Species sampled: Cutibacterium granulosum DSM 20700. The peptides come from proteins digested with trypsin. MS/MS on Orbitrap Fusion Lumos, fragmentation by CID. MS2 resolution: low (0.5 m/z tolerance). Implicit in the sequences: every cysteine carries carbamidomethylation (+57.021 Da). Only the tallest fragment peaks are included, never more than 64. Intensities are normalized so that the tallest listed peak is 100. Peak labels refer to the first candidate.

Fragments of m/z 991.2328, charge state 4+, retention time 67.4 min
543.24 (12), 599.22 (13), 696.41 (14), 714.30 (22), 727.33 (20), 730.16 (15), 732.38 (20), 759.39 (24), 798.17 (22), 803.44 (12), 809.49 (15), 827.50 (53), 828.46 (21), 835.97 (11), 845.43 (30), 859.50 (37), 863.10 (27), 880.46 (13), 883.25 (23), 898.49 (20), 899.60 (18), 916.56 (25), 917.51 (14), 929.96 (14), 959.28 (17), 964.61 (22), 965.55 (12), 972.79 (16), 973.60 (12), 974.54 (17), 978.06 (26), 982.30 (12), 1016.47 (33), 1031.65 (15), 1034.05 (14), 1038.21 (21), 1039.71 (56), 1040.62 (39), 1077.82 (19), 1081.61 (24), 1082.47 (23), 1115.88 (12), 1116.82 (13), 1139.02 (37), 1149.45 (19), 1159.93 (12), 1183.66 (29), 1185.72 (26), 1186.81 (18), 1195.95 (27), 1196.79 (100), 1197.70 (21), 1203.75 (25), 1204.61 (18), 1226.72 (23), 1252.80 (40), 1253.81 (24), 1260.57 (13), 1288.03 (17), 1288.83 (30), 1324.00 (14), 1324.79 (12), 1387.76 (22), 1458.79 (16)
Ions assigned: {"727.33": "y6", "732.38": "b7", "827.50": "b8-H2O", "845.43": "b8", "859.50": "y24+++", "863.10": "y16++", "898.49": "b9-H2O", "916.56": "b9", "917.51": "b9 iso1", "978.06": "y28+++", "1016.47": "y29+++", "1031.65": "b10", "1077.82": "y31+++", "1139.02": "y21++", "1203.75": "b12", "1204.61": "b12 iso1", "1252.80": "y23++", "1260.57": "y11", "1324.00": "y25++", "1387.76": "b14", "1458.79": "b15 or b29++"}
Top candidate: IATETTDLADGDLAALNNSFGFGGHNVTLAFTN(+0.98)QHATR (0.35) or IATETTDLADGDLAALNNSFGFGGHNVTLAFTNQ(+0.98)HATR (0.20) or IATETTDLADGDLAALNN(+0.98)SFGFGGHNVTLAFTNQHATR (0.20) or IATETTDLADGDLAALNNSFGFGGHN(+0.98)VTLAFTNQHATR (0.10)
The fragments leave the site open.
Protein match: 3-oxoacyl-ACP synthase (L860_07715, A0A9X5LSS4)
Position in protein: 387-424
Taxon: Cutibacterium granulosum
Measured neutral mass: 3960.902 Da